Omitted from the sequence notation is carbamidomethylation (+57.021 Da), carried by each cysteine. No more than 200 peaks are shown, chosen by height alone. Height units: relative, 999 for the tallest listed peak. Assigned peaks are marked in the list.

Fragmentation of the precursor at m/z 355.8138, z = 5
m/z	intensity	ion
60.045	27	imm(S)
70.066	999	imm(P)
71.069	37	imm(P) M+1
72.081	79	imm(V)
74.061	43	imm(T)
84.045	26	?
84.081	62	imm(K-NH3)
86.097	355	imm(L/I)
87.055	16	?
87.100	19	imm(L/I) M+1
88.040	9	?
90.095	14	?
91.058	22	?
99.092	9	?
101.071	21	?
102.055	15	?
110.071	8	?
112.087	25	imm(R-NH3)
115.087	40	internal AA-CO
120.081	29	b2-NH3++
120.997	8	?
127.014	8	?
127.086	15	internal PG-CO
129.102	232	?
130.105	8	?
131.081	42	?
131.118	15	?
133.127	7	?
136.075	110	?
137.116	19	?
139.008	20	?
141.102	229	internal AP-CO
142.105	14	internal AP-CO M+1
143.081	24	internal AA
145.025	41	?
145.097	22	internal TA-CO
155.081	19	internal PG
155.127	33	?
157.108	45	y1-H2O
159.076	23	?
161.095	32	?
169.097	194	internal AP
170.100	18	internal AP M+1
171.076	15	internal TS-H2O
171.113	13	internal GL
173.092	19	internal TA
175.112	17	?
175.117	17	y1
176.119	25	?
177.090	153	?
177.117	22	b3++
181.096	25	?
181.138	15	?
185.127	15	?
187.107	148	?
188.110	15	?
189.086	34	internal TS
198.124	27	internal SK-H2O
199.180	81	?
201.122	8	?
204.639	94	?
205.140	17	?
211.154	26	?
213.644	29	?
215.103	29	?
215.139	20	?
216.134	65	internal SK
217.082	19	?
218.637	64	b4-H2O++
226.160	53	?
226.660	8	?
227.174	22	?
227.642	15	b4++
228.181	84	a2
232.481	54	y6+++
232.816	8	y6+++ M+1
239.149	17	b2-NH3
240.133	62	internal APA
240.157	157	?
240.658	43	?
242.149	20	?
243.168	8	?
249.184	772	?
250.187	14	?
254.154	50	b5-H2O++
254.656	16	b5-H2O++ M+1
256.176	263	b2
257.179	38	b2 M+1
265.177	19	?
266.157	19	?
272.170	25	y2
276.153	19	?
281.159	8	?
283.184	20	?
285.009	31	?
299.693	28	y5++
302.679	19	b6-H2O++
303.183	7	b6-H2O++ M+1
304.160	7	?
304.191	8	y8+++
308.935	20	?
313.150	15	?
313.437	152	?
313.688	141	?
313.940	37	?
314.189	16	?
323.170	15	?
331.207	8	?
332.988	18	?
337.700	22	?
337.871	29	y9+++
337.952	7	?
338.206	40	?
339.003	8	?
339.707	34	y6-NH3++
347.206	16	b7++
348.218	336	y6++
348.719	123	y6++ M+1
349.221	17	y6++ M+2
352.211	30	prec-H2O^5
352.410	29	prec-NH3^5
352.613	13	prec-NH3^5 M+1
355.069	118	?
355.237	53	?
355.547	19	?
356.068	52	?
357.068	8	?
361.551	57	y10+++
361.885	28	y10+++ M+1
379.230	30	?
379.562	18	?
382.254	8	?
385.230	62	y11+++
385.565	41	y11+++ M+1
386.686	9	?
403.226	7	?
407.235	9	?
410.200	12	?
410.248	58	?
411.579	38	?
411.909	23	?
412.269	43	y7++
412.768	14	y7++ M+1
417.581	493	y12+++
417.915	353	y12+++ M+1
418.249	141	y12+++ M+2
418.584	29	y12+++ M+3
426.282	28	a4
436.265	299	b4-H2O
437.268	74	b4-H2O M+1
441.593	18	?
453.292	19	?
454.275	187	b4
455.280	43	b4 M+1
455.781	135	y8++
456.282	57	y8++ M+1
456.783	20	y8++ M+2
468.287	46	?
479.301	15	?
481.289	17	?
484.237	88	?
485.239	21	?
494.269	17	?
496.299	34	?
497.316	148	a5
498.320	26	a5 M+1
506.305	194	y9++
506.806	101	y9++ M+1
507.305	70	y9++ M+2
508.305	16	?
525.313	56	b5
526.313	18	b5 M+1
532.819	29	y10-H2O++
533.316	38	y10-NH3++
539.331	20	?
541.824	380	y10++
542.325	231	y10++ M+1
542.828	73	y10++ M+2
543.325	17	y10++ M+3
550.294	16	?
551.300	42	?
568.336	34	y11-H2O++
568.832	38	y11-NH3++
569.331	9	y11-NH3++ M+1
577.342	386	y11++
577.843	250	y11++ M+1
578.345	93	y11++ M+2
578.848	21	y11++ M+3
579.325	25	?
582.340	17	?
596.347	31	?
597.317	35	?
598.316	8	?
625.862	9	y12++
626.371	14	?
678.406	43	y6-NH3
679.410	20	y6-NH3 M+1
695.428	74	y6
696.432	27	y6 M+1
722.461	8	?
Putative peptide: RVPTAPAATSKPGLRPR 0.99
Mods: none
Calculated monoisotopic mass: 1774.0326 Da
Mass error: +0.0 ppm
Share of listed intensity explained: 67%
Bond coverage: 13 of 16
From protein: G2/mitotic-specific cyclin-B1 (CCNB1, P14635)
Location: 26-42
Neutral mass: 1774.033 Da
Order taken from the database: R1-V2, G13-R15

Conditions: This sample is of Homo sapiens origin. Sample details: strain: U2OS; material: cells; extract: cytosolic fraction; method: SILAC labelling, Q Exactive. The digest was prepared with trypsin. Fragmented by HCD.